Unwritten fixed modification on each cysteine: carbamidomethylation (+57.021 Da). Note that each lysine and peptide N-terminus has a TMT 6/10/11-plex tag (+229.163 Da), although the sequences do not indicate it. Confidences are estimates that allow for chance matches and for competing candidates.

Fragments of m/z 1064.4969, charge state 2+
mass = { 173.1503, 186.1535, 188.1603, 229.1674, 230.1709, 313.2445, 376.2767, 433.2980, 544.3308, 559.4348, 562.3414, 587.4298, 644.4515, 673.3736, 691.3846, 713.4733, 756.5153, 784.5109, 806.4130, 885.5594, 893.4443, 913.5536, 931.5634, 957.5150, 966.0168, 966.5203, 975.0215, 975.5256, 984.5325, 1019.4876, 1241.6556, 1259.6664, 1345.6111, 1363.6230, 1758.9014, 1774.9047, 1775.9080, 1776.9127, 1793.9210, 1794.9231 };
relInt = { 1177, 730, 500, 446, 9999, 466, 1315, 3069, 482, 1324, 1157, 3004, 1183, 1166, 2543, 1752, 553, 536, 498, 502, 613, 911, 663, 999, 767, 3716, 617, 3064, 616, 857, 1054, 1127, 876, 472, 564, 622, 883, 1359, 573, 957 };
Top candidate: KGS[Phospho]AEGS[Phospho]SDEEGK [fairly high, 90%]; alternatively KGS[Phospho]AEGSS[Phospho]DEEGK [very low, 10%]
The site of the modification is ambiguous.
Molecular formula: C73[13C]12H143N18[15N]3O37P2
Calculated monoisotopic mass: 2126.9743 Da
Matched intensity: 57%
Cleavages seen: 8 of 12
Species: Mus musculus
Neutral mass: 2126.979 Da
Fragment ions (first sequence): 230.1709 is tag ion, 376.2767 is y1, 433.2980 is y2, 544.3308 is y3-H2O, 559.4348 is a1, 562.3414 is y3, 587.4298 is b1, 644.4515 is b2, 673.3736 is y4-H2O, 691.3846 is y4, 713.4733 is b3-H3PO4, 784.5109 is b4-H3PO4, 806.4130 is y5, 893.4443 is y6, 913.5536 is b5-H3PO4, 1019.4876 is y8-H3PO4

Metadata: Origin (species): Mus musculus. Islet proteins digested, TMT labeled, sequential TiO2 enrichment of phosphopeptides and formerly sialylated N-linked glycopeptides; LC-MS/MS on Orbitrap Fusion Lumos and Q Exactive HF. Conditions of this sample: strain: C57BL/6J; material: pancreatic islets.